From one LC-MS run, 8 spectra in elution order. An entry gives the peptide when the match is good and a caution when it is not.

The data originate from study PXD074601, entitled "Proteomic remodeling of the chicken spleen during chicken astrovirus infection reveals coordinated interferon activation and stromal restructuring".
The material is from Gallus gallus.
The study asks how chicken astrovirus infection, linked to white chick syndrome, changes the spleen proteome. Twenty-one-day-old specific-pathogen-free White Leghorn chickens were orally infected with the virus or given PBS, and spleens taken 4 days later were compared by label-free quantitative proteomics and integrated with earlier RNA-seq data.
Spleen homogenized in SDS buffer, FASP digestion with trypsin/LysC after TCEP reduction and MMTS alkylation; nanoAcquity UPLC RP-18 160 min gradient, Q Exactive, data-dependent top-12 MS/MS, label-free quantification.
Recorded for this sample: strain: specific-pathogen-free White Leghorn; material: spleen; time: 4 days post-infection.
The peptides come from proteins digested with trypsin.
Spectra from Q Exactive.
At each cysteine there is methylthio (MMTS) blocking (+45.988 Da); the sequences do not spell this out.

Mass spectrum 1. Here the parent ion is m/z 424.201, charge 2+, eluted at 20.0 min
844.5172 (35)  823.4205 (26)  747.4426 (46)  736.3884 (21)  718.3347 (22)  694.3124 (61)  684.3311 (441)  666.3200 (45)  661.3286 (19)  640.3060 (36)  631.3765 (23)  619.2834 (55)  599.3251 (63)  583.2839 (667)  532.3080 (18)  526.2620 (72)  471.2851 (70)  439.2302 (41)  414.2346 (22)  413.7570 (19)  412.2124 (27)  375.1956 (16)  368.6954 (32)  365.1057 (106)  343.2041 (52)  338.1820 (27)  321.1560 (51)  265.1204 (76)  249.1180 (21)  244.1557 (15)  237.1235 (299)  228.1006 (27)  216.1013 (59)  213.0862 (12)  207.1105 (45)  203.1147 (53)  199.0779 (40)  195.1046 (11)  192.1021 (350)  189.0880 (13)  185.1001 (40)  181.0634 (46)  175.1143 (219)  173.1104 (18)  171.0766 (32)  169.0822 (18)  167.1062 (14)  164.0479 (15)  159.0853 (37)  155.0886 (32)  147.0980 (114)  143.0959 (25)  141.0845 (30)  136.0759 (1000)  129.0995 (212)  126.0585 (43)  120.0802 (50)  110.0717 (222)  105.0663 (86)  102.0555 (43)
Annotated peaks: 338.18 y2 +YR, 439.23 y3 +T, 526.26 y4 +S, 583.28 y5 +G, 684.33 y6 +T, 265.12 b2 +YT, 321.16 y2-NH3, 666.32 y6-H2O, 237.12 a2, 171.08 int(ST-H2O), 189.09 int(ST), 136.08 imm. Y
Best match: YTGSTYR
Match probability: 0.95

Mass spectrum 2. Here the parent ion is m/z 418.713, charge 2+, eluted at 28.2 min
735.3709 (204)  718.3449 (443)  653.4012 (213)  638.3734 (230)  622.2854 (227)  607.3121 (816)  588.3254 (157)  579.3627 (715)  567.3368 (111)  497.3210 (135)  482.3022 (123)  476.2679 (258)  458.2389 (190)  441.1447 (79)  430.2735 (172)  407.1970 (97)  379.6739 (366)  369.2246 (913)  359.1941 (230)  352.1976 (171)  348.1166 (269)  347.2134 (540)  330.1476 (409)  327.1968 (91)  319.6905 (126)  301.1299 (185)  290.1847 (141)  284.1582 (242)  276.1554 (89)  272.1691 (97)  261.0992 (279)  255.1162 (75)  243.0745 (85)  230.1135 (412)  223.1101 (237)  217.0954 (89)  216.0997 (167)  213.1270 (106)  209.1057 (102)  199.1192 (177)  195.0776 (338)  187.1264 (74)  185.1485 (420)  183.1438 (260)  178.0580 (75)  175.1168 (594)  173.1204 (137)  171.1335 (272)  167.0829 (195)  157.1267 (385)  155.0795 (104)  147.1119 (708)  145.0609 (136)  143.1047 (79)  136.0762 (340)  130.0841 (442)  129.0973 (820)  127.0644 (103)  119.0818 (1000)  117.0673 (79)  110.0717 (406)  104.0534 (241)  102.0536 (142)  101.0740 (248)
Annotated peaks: 147.11 y1 +K, 476.27 y4 +ESL, 607.31 y5 +M, 735.37 y6 +Q, 230.11 b2 +TQ, 130.08 y1-NH3, 718.34 y6-NH3, 102.05 imm. E, 104.05 imm. M
Best match: TQMESLK
Match probability: 0.55

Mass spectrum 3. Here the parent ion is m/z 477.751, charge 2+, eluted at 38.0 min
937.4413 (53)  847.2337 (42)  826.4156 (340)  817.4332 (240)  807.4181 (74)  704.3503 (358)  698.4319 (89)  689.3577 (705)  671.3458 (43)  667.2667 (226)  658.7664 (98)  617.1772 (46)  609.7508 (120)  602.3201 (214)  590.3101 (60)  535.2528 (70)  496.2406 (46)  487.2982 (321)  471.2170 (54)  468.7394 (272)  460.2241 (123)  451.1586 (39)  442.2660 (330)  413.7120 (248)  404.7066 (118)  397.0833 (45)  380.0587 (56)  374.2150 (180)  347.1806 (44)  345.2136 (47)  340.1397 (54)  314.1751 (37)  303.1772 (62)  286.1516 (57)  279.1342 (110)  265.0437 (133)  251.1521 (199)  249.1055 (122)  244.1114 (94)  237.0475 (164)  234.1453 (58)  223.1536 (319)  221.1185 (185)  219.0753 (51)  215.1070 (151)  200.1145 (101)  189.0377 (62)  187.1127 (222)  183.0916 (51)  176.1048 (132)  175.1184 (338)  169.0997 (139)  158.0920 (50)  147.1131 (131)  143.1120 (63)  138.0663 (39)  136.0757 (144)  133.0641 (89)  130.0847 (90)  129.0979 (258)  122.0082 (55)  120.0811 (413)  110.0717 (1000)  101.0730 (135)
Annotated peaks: 175.12 y1 +R, 590.31 y5, 704.35 y6 +N, 817.43 y7 +L, 251.15 b2 +HL, 158.09 y1-NH3, 347.18 b3-H2O, 223.15 a2, 468.74 prec-H2O(2+), 110.07 imm. H
Best match: HLNLGMNR
Match probability: 0.75

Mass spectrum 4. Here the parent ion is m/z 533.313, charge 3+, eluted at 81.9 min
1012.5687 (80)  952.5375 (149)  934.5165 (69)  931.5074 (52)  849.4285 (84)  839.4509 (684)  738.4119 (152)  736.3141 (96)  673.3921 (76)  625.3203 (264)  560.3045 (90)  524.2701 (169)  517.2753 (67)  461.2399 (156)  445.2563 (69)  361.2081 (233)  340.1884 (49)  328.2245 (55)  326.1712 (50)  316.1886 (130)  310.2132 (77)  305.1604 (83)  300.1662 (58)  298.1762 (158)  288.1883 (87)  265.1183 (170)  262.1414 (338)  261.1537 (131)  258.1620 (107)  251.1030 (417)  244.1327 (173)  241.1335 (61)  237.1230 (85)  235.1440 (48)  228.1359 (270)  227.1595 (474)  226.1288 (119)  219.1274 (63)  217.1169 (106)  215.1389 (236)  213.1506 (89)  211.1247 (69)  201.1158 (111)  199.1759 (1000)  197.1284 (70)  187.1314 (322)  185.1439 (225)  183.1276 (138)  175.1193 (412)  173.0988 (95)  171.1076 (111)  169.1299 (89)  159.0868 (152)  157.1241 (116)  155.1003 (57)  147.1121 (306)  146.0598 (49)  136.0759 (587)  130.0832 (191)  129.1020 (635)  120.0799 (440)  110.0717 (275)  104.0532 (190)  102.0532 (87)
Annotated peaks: no assignments
Best match: no confident match
Several fragments fit a peptide of similar m/z: ILTLTYVDK [z=2] - 147.11 y1, 262.14 y2, 328.22 b3, 361.21 y3, 524.27 y4, 625.32 y5, 839.45 y7, 952.54 y8

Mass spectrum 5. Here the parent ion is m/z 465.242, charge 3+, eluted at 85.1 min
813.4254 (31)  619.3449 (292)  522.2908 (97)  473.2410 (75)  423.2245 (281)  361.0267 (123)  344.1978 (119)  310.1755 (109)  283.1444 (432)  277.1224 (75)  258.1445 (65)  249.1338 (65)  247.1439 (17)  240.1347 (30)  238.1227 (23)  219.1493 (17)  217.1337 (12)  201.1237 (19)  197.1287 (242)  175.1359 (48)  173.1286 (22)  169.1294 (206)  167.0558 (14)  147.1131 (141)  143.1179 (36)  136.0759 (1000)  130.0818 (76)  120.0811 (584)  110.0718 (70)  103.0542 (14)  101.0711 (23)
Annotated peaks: 147.11 y1 +K, 201.12 b2 +SL, 619.34 b6, 258.14 y2-NH3, 173.13 a2, 101.07 imm. Q, 120.08 imm. F
Best match: SLSLAFGAWADQK
Match probability: 0.30

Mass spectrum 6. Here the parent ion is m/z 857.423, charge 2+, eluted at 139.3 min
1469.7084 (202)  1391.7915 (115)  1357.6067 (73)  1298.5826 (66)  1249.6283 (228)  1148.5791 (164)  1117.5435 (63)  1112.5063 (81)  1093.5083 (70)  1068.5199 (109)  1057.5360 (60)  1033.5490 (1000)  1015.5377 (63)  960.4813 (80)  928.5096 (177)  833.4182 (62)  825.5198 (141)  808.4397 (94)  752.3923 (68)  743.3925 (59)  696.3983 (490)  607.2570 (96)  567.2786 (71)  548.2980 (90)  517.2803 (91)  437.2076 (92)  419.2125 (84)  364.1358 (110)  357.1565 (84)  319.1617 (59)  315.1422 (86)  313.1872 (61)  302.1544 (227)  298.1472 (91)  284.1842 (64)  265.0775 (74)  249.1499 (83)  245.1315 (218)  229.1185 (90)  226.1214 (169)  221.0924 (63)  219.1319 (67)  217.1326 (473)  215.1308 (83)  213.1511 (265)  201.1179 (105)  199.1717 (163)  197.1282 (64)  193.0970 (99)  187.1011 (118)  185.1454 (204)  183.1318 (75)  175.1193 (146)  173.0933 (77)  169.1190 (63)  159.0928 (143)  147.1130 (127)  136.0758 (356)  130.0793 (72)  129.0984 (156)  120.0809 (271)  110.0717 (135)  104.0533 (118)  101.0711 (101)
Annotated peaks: 147.11 y1 +K, 197.13 b2 +VP, 567.28 b6-NH3, 136.08 imm. Y
Best match: VPATNTYSISGYGAAGGK
Match probability: 0.25
Not ruled out: SLEAQADKYSTKEDK as its M+1 isotope - 0.05

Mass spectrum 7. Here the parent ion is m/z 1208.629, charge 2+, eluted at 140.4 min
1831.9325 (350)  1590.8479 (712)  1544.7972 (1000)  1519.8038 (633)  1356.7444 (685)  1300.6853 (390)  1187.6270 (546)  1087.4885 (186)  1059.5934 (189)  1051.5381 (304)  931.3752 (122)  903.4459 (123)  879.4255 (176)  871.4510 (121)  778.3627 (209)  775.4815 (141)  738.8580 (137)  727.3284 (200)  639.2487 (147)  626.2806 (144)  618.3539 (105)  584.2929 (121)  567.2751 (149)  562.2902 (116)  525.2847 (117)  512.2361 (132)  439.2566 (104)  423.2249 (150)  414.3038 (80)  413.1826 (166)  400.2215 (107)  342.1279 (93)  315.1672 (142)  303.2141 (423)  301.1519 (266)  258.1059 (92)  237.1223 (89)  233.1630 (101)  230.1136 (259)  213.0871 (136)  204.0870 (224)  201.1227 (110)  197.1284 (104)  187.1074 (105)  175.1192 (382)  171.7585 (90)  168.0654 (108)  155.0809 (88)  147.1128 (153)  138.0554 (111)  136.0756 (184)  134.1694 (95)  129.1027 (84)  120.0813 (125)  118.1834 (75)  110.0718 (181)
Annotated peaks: no assignments
Best match: no reliable match

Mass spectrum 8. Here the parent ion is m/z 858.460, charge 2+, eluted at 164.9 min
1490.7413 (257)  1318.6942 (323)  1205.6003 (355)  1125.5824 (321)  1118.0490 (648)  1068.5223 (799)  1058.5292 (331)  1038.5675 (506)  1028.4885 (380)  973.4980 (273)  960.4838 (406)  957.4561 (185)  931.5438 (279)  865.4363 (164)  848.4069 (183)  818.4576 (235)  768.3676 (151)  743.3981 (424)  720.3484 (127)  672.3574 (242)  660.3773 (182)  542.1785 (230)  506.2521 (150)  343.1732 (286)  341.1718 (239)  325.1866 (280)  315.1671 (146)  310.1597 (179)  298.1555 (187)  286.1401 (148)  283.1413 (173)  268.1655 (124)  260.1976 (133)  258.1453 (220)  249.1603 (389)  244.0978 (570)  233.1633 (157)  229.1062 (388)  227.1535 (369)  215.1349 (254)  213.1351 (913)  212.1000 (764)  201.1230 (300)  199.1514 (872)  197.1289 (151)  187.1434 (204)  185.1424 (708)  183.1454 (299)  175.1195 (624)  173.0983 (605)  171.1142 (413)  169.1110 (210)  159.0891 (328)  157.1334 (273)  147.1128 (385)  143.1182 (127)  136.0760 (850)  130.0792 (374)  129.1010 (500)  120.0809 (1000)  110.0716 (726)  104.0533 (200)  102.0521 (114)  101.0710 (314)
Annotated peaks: 147.11 y1 +K, 260.20 y2 +L, 660.38 y11(2+), 865.44 b8, 1028.49 b9 +Y, 129.10 y1-H2O, 848.41 b8-NH3, 720.35 b13-NH3(2+), 298.16 a3, 110.07 imm. H, 120.08 imm. F, 136.08 imm. Y
Best match: NNPAHFLAYLDSLLK
Match probability: 0.40